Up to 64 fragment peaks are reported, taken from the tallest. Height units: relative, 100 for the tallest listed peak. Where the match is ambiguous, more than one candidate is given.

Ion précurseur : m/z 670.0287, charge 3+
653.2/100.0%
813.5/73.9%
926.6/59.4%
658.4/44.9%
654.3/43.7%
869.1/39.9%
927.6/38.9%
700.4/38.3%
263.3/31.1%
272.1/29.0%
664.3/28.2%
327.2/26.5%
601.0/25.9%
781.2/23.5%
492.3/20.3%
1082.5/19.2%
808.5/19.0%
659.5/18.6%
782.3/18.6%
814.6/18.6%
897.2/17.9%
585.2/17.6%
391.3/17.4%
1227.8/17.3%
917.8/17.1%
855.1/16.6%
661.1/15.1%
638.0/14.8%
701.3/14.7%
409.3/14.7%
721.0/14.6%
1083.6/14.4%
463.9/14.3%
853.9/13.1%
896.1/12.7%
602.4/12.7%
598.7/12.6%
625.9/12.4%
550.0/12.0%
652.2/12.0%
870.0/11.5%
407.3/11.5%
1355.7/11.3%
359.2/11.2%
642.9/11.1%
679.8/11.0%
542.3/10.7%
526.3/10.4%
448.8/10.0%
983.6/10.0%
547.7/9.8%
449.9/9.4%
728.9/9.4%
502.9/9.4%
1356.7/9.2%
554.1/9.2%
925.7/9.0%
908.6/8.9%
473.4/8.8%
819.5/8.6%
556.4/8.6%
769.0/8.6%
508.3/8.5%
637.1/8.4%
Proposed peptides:
- (+229.16)-EIIDLIGEN(+0.98)GAPFHPR (99%)
Theoretical neutral mass: 2007.0628 Da
Precursor mass error: +0.7 ppm
Bonds covered: 15 of 15
Protein: YjjI family glycine radical enzyme (PAPYR_3993, A0ABQ8UL40)
Location: 74-89
Residues whose order the peaks leave open: none
Matched peaks:
653.2/100.0% y5
813.5/73.9% b5
926.6/59.4% b6
658.4/44.9% unassigned
654.3/43.7% y5 M+1
869.1/39.9% b14++
927.6/38.9% b6 M+1
700.4/38.3% b4
263.3/31.1% unassigned
272.1/29.0% y2
664.3/28.2% parent-H2O+++
327.2/26.5% y5++
601.0/25.9% unassigned
781.2/23.5% y7
492.3/20.3% unassigned
1082.5/19.2% y10
808.5/19.0% unassigned
659.5/18.6% unassigned
782.3/18.6% unassigned
814.6/18.6% b5 M+1
897.2/17.9% unassigned
585.2/17.6% b3
391.3/17.4% y7++ or y3-H2O
1227.8/17.3% b9
917.8/17.1% b15++
855.1/16.6% unassigned
661.1/15.1% unassigned
638.0/14.8% unassigned
701.3/14.7% b4 M+1
409.3/14.7% y3
721.0/14.6% unassigned
1083.6/14.4% y10 M+1
463.9/14.3% unassigned
853.9/13.1% unassigned
896.1/12.7% unassigned
602.4/12.7% unassigned
598.7/12.6% y11++
625.9/12.4% unassigned
550.0/12.0% unassigned
652.2/12.0% unassigned
870.0/11.5% unassigned
407.3/11.5% unassigned
1355.7/11.3% b11
359.2/11.2% b1
642.9/11.1% b10++
679.8/11.0% unassigned
542.3/10.7% unassigned
526.3/10.4% unassigned
448.8/10.0% y8++
983.6/10.0% b7
547.7/9.8% unassigned
449.9/9.4% unassigned
728.9/9.4% unassigned
502.9/9.4% unassigned
1356.7/9.2% b11 M+1
554.1/9.2% unassigned
925.7/9.0% unassigned
908.6/8.9% b6-H2O or b15-H2O++
473.4/8.8% unassigned
819.5/8.6% unassigned
556.4/8.6% y4
769.0/8.6% y14++
508.3/8.5% unassigned
637.1/8.4% unassigned

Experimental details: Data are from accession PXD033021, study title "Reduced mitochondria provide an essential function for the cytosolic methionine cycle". Organism(s): Paratrimastix pyriformis. Sample conditions: material: cells; tmt channels: differential centrifugation subcellular fractions (LOPIT). Digestion protease: trypsin. MS instrument: Orbitrap Fusion | fragmentation: CID. Fragments were measured at unit resolution, so match them within 0.5 m/z.